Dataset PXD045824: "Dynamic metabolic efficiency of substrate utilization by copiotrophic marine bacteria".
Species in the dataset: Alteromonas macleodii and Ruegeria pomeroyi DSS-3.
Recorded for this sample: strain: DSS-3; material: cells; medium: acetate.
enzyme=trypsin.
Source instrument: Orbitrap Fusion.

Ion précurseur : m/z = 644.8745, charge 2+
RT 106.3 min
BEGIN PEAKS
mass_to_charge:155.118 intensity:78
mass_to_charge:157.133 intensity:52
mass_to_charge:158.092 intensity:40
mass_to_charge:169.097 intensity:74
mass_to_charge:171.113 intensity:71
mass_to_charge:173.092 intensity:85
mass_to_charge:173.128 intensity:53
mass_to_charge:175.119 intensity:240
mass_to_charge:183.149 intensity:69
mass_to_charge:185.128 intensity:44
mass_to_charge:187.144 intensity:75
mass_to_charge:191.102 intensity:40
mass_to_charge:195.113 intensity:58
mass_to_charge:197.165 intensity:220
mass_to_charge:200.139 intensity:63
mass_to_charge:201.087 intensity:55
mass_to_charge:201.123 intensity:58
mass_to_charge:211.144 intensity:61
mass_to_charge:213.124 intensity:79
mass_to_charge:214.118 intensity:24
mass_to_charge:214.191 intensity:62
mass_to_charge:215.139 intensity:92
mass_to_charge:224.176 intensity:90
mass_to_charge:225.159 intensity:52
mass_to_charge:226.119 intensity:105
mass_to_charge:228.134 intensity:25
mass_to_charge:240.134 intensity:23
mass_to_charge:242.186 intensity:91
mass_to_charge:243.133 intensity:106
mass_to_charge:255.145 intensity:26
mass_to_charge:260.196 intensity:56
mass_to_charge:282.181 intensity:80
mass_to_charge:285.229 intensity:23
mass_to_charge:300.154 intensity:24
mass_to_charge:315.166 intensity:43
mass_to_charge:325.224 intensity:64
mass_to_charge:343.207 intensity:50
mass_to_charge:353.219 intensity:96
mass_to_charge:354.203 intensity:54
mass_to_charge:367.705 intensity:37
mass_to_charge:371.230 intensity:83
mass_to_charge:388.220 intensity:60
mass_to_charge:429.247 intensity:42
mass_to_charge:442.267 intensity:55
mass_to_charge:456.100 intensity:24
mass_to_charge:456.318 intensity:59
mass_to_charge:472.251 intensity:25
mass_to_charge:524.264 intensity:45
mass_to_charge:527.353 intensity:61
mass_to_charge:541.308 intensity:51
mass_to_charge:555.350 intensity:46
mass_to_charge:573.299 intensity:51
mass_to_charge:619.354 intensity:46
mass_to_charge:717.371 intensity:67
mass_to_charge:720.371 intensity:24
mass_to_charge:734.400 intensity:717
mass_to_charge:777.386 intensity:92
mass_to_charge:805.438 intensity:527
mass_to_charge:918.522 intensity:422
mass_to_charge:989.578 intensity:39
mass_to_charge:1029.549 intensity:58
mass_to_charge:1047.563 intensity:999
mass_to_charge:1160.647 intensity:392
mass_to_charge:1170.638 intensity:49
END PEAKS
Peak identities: 157.133: int(IA-CO) | 158.092: y1-NH3 | 169.097: int(AP) | 175.119: y1 | 183.149: int(PL-CO) | 185.128: int(IA) | 211.144: int(PL) | 214.191: a2 | 215.139: int(IE-CO) | 224.176: b2-H2O | 225.159: b2-NH3 | 242.186: b2 | 243.133: int(IE) | 282.181: int(IAP) | 353.219: b3-H2O | 354.203: b3-NH3 | 367.705: y6++ | 371.230: b3 | 429.247: int(PLAF) | 524.264: y4 | 527.353: a5 | 555.350: b5 | 717.371: y6-NH3 | 734.400: y6 | 805.438: y7 | 918.522: y8 | 1029.549: y9-H2O | 1047.563: y9 | 1160.647: y10
Peptide call: KIEIAPLAFMR (prob. 99%)
Backbone bonds with an ion: 7 of 10
Protein: PhoH-like protein (SPOA0006, Q5LLK3)
Protein positions: 231-241
Precursor neutral mass: 1287.734 Da
Order not fixed by the main ion series: P6-L7, A8-M10